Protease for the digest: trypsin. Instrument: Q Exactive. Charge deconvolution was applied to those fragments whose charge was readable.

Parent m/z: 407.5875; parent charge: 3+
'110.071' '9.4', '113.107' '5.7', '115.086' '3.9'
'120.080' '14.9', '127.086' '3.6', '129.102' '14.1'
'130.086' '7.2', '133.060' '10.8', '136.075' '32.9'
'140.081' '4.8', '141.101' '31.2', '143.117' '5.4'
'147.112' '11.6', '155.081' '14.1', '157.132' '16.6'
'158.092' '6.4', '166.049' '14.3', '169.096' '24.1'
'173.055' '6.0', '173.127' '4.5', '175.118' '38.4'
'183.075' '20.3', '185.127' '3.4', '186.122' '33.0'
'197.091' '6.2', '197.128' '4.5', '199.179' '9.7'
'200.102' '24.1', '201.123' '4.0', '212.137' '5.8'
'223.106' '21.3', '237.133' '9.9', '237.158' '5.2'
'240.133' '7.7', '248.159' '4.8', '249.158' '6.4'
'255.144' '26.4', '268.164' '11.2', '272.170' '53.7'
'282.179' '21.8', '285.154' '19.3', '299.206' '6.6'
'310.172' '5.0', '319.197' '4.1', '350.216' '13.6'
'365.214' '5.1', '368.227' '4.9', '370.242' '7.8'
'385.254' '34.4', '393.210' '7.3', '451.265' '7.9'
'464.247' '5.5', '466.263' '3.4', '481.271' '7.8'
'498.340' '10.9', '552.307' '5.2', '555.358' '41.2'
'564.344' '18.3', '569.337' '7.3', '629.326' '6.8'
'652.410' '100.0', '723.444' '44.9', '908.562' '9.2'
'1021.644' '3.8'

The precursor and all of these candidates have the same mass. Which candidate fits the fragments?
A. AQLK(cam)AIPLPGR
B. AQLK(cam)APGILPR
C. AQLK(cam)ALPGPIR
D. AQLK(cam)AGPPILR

AQLK(cam)APGILPR, option B.

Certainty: probable
Peaks accounted for: 652.41 y6; 272.17 y2; 723.44 y7; 555.36 y5; 175.12 y1; 385.25 y3; 141.10 internal-AP-CO; 255.14 y2-NH3; 169.10 internal-AP; 200.10 b2; 183.08 b2-NH3; 155.08 internal-PG; 268.16 internal-PGI; 498.34 y4; 908.56 y8; 370.24 internal-LK(cam)A; 481.27 b4-NH3; 569.34 b5; 299.21 internal-LK(cam); 158.09 y1-NH3; 552.31 b5-NH3; 368.23 y3-NH3; 1021.64 y9; 127.09 internal-PG-CO